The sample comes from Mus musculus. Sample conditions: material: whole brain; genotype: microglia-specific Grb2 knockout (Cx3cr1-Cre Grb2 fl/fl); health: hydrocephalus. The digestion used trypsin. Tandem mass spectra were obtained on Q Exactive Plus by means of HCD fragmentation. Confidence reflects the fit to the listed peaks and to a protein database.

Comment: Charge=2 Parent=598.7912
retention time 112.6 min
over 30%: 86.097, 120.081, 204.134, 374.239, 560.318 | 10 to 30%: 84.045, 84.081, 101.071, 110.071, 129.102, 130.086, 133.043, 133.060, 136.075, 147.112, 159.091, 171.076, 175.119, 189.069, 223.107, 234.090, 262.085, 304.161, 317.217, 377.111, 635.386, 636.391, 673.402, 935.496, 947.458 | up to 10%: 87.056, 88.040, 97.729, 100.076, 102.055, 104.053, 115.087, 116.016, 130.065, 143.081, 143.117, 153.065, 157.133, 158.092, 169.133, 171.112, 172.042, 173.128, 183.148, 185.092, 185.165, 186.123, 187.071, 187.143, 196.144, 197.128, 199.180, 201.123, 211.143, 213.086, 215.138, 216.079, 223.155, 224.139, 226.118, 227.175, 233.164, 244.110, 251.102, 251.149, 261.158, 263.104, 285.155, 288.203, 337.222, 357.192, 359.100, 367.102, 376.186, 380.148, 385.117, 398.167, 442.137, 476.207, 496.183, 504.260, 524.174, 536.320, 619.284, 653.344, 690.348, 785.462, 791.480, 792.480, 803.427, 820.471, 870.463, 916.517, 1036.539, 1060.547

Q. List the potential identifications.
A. C(cam)TDFIWGIGK 0.99

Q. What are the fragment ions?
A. imm(K-NH3) = 84.081, imm(L/I) = 86.097, imm(D) = 88.040, imm(F) = 120.081, y1-H2O = 129.102, y1-NH3 = 130.086, a1 = 133.043, GI-CO internal = 143.117, y1 = 147.112, imm(W) = 159.091, GI internal = 171.112, y2-H2O = 186.123, y2 = 204.134, FI-CO internal = 233.164, a2 = 234.090, WG internal = 244.110, FI internal = 261.158, b2 = 262.085, DF internal = 263.104, y3 = 317.217, IWG internal = 357.192, b3-H2O = 359.100, y4 = 374.239, DFI internal = 376.186, b3 = 377.111, a4 = 496.183, FIWG internal = 504.260, b4 = 524.174, y5 = 560.318, y6 = 673.402, y7 = 820.471, y8 = 935.496, y9 = 1036.539

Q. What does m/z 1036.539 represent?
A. m/z 1036.539 is assigned as y9, that is, the last 9 residues (TDFIWGIGK), charge 1+.